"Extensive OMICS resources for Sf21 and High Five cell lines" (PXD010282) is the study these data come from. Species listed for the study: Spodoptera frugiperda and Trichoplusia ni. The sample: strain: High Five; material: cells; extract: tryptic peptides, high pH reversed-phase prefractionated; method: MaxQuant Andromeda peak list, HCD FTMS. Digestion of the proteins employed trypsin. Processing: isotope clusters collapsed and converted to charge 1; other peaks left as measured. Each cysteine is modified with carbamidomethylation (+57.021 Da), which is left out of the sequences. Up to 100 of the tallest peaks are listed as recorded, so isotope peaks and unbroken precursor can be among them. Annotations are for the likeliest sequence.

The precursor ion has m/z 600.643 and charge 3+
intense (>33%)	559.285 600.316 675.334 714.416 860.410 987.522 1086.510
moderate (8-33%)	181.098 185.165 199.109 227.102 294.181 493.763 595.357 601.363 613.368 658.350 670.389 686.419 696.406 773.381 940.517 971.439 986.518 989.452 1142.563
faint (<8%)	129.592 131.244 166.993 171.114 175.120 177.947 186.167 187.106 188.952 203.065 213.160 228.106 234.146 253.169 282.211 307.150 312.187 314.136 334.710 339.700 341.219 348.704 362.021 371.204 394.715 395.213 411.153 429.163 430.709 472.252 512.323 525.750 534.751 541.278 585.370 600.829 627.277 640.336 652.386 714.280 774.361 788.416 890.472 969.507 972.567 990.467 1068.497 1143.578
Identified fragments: 171.114 int. TP-CO, 181.098 int. TP-H2O, 187.106 int. VS, 199.109 int. TP, 203.065 int. SD, 227.102 int. PE, 228.106 int. PE isotope, 234.146 y2, 253.169 b2-NH3, 314.136 int. PES, 348.704 b6-H2O^2, 371.204 y3, 429.163 int. PESD, 430.709 y8^2, 472.252 y4, 512.323 b4, 534.751 y10-H2O^2, 541.278 y5-H2O, 559.285 y5, 585.370 a5, 595.357 b5-H2O, 613.368 b5, 640.336 y6-H2O, 658.350 y6, 686.419 a6, 696.406 b6-H2O, 714.416 b6, 773.381 y7, 860.410 y8, 940.517 b8, 971.439 y9-H2O, 989.452 y9, 1068.497 y10-H2O, 1086.510 y10, 1142.563 b10
Interpretation: LRLETTPESDVSTHSK 99%
Elemental formula: C75H126N22O29 | Theoretical neutral mass: 1798.9061 Da | Intensity explained: 55% | Backbone bonds with an ion: 11 of 15 | From protein: Remodeling and spacing factor 1-like (LOC113497447, A0A7E5VXF6) | Location: 656-671 | Organism: Trichoplusia ni | Measured neutral mass: 1798.907 Da | Order not shown by the fragments: L1-E4, S15-K16